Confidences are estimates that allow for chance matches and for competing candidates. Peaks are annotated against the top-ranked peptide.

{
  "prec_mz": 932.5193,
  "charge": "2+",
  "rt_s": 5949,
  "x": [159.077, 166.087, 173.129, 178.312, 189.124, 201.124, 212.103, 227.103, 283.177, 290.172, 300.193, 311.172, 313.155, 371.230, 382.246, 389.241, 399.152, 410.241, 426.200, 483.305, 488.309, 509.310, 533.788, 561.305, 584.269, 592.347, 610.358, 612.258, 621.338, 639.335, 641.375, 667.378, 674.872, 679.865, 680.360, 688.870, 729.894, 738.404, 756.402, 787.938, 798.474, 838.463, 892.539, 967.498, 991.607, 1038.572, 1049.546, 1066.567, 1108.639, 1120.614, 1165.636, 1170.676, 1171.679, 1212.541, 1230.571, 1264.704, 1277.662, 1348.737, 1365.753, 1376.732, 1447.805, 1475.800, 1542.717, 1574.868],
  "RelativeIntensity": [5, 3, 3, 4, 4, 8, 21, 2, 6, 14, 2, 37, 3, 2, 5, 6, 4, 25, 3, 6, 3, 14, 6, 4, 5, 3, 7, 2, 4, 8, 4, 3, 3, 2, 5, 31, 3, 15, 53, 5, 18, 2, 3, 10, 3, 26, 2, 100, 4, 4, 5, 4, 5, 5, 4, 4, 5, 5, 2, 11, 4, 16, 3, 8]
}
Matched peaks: {"y2 +GL": 189.12, "y3 +T": 290.17, "y4 +V": 389.24, "y5 +V": 488.31, "y8 +PNV": 798.47, "y11 +PNV": 1108.64, "b5": 483.31, "b7 +SA": 641.38, "b8 +D": 756.40, "b10 +PN": 967.50, "b11 +V": 1066.57, "b11++": 533.79, "b13 +PN": 1277.66, "b13++": 639.34, "b14 +V": 1376.73, "b14++": 688.87, "b15 +V": 1475.80, "b15++": 738.40, "b16 +V": 1574.87, "b16++": 787.94, "b17++ +T": 838.46, "y4-H2O": 371.23, "b11-NH3": 1049.55, "b14-H2O++": 679.87, "b14-NH3++": 680.36, "b15-NH3++": 729.89, "a11": 1038.57, "a14": 1348.74, "a15": 1447.81, "int. SA": 159.08, "int. VT-CO": 173.13, "int. VT": 201.12, "int. PN": 212.10, "int. VVT": 300.19, "int. PNV": 311.17, "int. VPNV": 410.24, "int. DPNV": 426.20, "int. PNVVV": 509.31, "int. PNVVVT": 610.36, "int. PNVPNV": 621.34}
Rank 1: GRVAVSADPNVPNVVVTGL, almost certain
PTMs: none
Formula: C81H138N24O26
Theoretical neutral mass: 1863.0214 Da
Mass error: +1.4 ppm
Matched intensity: 85%
Bond coverage: 10 of 18
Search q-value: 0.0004
Taxon: Homo sapiens
Precursor neutral mass: 1863.024 Da
Order not fixed by the main ion series: G1-V5, S6-A7, P9-N10, P12-N13, G18-L19

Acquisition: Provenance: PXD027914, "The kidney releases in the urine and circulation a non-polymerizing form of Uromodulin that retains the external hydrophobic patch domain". The sample derives from Homo sapiens. The sample: method: Orbitrap Fusion Lumos, chymotrypsin digest, EThcD. Digestion: chymotrypsin. Fragmentation technique: HCD.